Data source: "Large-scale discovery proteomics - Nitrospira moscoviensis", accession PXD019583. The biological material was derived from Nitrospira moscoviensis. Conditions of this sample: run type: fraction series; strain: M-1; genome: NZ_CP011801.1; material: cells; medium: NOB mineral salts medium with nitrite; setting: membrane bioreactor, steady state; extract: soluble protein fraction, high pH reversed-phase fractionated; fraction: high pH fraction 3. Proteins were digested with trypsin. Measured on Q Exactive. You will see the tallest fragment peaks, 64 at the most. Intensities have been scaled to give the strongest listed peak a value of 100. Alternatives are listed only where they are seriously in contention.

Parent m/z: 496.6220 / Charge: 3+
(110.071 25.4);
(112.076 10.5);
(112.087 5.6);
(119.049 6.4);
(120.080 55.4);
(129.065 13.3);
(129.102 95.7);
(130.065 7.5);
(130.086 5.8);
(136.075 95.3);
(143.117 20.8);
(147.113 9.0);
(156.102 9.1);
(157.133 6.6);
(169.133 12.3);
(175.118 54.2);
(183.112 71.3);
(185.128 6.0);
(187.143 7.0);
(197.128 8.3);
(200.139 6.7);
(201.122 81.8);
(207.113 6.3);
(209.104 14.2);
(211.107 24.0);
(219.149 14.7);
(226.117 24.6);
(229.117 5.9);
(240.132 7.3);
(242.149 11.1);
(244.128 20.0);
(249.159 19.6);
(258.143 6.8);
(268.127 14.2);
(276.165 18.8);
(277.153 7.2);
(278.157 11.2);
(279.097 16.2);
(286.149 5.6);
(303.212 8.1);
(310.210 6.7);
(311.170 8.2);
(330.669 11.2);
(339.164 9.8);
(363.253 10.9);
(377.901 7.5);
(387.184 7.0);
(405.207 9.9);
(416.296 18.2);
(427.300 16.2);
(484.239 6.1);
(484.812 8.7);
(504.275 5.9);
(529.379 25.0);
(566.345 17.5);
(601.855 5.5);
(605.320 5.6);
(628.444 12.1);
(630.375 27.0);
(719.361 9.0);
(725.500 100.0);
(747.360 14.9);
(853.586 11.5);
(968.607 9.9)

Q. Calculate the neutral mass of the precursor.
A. From (m/z − 1.00728) × 3 we get 1486.844 Da.

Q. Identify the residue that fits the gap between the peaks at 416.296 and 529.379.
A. Delta = 113.083; match: leucine or isoleucine (L/I) (residue mass 113.084).

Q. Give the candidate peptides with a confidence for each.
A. EVGAYDKPVLLKR, probability 0.99

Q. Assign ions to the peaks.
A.
m/z 725.500: y6
m/z 136.075: imm(Y)
m/z 201.122: a2
m/z 175.118: y1
m/z 630.375: y11^2
m/z 529.379: y4
m/z 211.107: b2-18
m/z 244.128: int(DK)
m/z 416.296: y3
m/z 566.345: y9^2
m/z 427.300: y7^2
m/z 279.097: int(YD)
m/z 268.127: b3-18
m/z 129.065: int(GA)
m/z 169.133: int(PV-28)
m/z 628.444: y5
m/z 853.586: y7
m/z 363.253: y6^2
m/z 339.164: b4-18
m/z 484.812: y8^2
m/z 197.128: int(PV)
m/z 303.212: y2
m/z 258.143: a3
m/z 310.210: int(PVL)
m/z 200.139: y3-17^2
m/z 229.117: b2
m/z 112.087: imm(R-17)

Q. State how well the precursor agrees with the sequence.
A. Theoretical m/z 496.6242; mass error -4.4 ppm.